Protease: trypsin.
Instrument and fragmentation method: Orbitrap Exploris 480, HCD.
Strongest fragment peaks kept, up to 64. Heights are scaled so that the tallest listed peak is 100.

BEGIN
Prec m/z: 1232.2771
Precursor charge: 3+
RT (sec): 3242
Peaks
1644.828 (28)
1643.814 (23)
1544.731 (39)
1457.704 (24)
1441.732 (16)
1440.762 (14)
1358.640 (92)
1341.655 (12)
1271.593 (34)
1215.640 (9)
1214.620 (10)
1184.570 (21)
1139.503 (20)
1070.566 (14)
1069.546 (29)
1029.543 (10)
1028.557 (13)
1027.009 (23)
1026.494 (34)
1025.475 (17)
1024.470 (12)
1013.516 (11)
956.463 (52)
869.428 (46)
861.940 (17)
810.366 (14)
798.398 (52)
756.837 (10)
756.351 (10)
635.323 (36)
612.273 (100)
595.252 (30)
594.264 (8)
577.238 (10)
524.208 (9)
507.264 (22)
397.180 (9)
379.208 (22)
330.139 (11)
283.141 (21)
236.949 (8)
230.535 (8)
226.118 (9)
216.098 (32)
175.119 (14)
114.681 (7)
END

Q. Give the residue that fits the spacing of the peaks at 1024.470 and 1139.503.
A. It works out to 115.033, which fits aspartate (D) (residue mass 115.027).

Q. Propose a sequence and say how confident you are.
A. {"NTNPNAPESVDPQFLLTNVVSVSSDLSAYQQGFR": "high"}

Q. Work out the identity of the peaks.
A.
mz,ion
175.119,y1
379.208,y3
507.264,y4
635.323,y5
798.398,y6
869.428,y7
956.463,y8
1069.546,y9
1184.570,y10
1271.593,y11
1358.640,y12
1457.704,y13
1544.731,y14
1643.814,y15
216.098,b2
330.139,b3
612.273,b6
1024.470,b10
1139.503,b11
1027.009,y19-18^2+
524.208,b5-17
594.264,b6-18
595.252,b6-17
226.118,internal PQ
283.141,internal PNA
397.180,internal NPNA
1644.828,y15 isotope

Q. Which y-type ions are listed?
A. y1, y3, y4, y5, y6, y7, y8, y9, y10, y11, y12, y13, y14 and y15.

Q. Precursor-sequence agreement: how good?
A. Calc. m/z 1232.2710, error +5.0 ppm.

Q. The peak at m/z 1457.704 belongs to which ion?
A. m/z 1457.704 is assigned as y13, that is, the last 13 residues (VSSDLSAYQQGFR), charge 1+.

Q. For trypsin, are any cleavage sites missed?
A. The peptide contains none.